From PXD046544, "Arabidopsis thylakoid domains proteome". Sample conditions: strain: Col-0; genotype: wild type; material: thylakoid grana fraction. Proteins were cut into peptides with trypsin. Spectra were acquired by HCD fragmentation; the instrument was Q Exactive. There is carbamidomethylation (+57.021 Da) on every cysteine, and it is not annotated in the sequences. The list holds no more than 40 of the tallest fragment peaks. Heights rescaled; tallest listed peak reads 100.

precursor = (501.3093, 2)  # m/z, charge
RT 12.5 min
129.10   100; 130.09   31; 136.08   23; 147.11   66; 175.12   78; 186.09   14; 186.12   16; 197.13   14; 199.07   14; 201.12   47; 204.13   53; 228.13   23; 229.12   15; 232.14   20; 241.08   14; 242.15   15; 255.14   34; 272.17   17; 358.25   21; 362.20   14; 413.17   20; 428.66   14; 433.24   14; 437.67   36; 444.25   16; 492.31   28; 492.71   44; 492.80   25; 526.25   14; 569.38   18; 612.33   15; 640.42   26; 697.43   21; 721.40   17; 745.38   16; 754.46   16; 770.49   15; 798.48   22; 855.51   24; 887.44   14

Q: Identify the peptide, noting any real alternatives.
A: RVVTLAGTGK
Conf.: very strong, 99%
Other contenders: none close

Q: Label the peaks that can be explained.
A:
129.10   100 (y1-H2O); 130.09   31 (y1-NH3); 136.08   23 (unassigned); 147.11   66 (y1); 175.12   78 (unassigned); 186.09   14 (unassigned); 186.12   16 (y2-H2O); 197.13   14 (unassigned); 199.07   14 (unassigned); 201.12   47 (unassigned); 204.13   53 (y2); 228.13   23 (unassigned); 229.12   15 (unassigned); 232.14   20 (unassigned); 241.08   14 (unassigned); 242.15   15 (int. LAG); 255.14   34 (unassigned); 272.17   17 (unassigned); 358.25   21 (unassigned); 362.20   14 (y4); 413.17   20 (unassigned); 428.66   14 (unassigned); 433.24   14 (y5); 437.67   36 (unassigned); 444.25   16 (unassigned); 492.31   28 (p-H2O++); 492.71   44 (unassigned); 492.80   25 (p-NH3++); 526.25   14 (unassigned); 569.38   18 (b5); 612.33   15 (unassigned); 640.42   26 (b6); 697.43   21 (b7); 721.40   17 (unassigned); 745.38   16 (unassigned); 754.46   16 (unassigned); 770.49   15 (a8); 798.48   22 (b8); 855.51   24 (b9); 887.44   14 (unassigned)

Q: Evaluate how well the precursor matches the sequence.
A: The error is +1.1 ppm relative to the theoretical m/z of 501.3087.

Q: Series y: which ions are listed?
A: y1, y2, y4 and y5.